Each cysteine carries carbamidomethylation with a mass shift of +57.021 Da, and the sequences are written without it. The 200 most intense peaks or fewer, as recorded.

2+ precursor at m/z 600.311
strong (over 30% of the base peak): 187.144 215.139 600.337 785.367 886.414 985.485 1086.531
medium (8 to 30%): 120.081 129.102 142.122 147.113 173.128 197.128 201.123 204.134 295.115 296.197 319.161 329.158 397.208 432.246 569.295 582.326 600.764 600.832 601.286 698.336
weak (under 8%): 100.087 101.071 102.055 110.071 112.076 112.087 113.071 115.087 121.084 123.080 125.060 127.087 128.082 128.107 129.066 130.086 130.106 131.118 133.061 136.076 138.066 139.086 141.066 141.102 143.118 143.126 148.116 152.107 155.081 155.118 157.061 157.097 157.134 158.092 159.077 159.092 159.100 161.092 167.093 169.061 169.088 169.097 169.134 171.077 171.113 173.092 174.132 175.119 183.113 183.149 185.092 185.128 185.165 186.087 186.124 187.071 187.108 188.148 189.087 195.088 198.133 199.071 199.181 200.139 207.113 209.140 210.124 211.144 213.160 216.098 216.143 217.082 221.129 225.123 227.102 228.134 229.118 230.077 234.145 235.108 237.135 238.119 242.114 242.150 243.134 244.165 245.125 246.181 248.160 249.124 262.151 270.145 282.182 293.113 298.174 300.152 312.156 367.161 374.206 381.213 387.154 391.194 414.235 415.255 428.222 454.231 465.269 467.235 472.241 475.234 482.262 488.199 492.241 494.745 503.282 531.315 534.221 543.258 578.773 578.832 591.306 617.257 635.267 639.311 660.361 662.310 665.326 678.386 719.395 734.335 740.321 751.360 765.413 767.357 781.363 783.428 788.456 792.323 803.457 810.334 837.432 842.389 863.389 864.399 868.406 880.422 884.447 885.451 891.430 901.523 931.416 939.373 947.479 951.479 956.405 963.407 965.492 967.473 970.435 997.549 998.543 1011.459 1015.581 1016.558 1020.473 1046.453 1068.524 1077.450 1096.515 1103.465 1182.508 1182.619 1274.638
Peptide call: no peptide assigned
Neutral mass: 1198.607 Da

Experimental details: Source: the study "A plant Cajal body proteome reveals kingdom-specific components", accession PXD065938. Species sampled: Nicotiana benthamiana. Experimental condition: material: leaf nuclear fractions and isolated Cajal bodies; extract: fluorescence-activated sorted nuclei and particles, crosslink reversed; method: label-free, Orbitrap Exploris 480, top20 HCD; pooled peak list. Digested with trypsin. These are deconvoluted peaks, so an ion of higher charge, the precursor included, can appear at its 1+ m/z.